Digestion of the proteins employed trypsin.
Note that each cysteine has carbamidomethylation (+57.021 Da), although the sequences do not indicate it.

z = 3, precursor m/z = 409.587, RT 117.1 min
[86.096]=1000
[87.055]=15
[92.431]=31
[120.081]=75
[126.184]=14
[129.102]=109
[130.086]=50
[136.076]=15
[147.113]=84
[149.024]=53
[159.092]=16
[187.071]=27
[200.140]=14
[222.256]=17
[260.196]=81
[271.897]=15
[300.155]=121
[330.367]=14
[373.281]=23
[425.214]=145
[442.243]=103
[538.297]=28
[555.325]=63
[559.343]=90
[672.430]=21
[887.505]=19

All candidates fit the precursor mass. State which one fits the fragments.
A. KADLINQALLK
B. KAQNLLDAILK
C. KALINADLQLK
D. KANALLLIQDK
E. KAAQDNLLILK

Choice B, KAQNLLDAILK.

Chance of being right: 99%
Explained peaks: 86.096 immonium L/I | 87.055 immonium N | 129.102 y1-18 | 130.086 y1-17 | 147.113 y1 | 187.071 int DA | 200.140 b2 | 260.196 y2 | 300.155 int LDA | 373.281 y3 | 425.214 b4-17 | 442.243 b4 | 538.297 b5-17 | 555.325 b5 | 559.343 y5 | 672.430 y6